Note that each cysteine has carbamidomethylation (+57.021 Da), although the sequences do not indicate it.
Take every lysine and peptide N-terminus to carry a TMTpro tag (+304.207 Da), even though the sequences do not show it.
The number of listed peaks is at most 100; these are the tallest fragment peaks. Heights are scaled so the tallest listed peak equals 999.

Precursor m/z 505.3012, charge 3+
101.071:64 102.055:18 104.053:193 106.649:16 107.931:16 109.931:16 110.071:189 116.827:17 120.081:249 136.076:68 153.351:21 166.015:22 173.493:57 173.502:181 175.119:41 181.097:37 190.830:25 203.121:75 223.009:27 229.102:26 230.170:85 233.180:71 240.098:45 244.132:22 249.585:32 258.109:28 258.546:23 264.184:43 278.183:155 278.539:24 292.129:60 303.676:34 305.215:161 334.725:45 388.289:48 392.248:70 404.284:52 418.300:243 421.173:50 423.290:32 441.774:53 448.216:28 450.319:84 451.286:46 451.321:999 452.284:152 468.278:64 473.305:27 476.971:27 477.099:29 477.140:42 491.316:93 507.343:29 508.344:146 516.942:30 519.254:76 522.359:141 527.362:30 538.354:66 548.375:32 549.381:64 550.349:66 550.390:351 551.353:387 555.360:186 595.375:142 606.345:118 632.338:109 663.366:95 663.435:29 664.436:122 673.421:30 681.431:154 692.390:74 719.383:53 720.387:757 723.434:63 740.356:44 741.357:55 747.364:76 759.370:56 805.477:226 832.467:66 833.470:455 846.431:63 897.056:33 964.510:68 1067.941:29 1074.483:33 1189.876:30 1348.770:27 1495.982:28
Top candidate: SVDGGLMVK
Posterior probability: 99%
Could also be: none in contention
PTMs: only the fixed ones | Formula: C54[13C]14H118N12[15N]4O19S | Precursor error: -0.9 ppm | Cleavages seen: 8 of 8 | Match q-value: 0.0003 | Species: Mus musculus | Order not fixed by the main ion series: none
Assignments:
451.321 → y1 +K
550.390 → y2 +V
681.431 → y3 +M
392.248 → b1 +S
491.316 → b2 +V
606.345 → b3 +D
663.366 → b4 +G
720.387 → b5 +G
833.470 → b6 +L
964.510 → b7 +M
473.305 → b2-H2O
692.390 → a5
805.477 → a6
104.053 → immonium M
305.215 → intact tag

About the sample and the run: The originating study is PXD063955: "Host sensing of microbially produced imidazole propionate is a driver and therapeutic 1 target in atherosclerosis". The sample was taken from Mus musculus. The proteins had been digested by trypsin. The measurements used Orbitrap Fusion as the mass spectrometer and HCD for fragmentation.